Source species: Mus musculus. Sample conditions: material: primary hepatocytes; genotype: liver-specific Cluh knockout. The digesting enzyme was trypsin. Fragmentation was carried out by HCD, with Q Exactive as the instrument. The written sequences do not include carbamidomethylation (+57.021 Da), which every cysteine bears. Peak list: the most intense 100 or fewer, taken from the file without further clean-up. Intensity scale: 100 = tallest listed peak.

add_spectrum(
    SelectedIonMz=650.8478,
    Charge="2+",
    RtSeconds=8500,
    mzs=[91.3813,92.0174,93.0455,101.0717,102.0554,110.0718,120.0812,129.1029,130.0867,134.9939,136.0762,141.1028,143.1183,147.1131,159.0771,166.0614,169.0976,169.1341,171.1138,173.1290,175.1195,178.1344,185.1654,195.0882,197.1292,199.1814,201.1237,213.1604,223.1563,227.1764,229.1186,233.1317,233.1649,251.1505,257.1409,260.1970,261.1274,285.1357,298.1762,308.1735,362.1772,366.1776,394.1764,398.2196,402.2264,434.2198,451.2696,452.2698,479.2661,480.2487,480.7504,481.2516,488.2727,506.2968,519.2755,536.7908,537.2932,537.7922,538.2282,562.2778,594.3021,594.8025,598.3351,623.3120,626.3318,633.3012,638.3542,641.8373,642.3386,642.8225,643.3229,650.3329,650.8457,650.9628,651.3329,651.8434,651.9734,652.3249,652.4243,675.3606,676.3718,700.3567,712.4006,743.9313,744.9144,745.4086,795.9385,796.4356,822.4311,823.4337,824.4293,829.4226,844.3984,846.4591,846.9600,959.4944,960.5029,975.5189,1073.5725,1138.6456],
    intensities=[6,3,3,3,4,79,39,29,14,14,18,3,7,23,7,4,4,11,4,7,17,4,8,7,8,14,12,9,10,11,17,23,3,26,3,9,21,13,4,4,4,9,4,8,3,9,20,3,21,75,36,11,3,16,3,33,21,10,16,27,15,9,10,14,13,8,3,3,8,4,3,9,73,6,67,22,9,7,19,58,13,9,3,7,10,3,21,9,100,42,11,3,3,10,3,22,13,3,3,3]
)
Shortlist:
- IDLHFLQQMR: 99%
Modified residues: none
Cleavages seen: 8 of 9
Protein: Deaminated glutathione amidase (Nit1, Q8VDK1)
Organism: Mus musculus
Measured neutral mass: 1299.681 Da
Matched peaks: 822.4311 -> y6 | 110.0718 -> Imm-H | 480.2487 -> y7(2+) | 650.8457 -> prec(2+) | 675.3606 -> y5 | 823.4337 -> y6 iso1 | 120.0812 -> Imm-F | 480.7504 -> y7(2+) iso1 | 536.7908 -> y8(2+) | 562.2778 -> y4 | 251.1505 -> int(LH) | 959.4944 -> y7 | 537.2932 -> y8(2+) iso1 | 479.2661 -> b4 | 451.2696 -> a4 | 175.1195 -> y1 | 229.1186 -> b2 | 594.3021 -> y9(2+) | 285.1357 -> int(HF) | 626.3318 -> b5 | 960.5029 -> y7 iso1 | 201.1237 -> a2 | 481.2516 -> y7(2+) iso2 | 537.7922 -> y8(2+) iso2 | 598.3351 -> a5 | 223.1563 -> int(LH-CO) | 594.8025 -> y9(2+) iso1 | 366.1776 -> int(DLH) | 434.2198 -> y3 | 398.2196 -> int(LHF) | 642.3386 -> prec-NH3(2+) | 257.1409 -> int(HF-CO) | 101.0717 -> Imm-Q | 452.2698 -> a4 iso1 | 641.8373 -> prec-H2O(2+)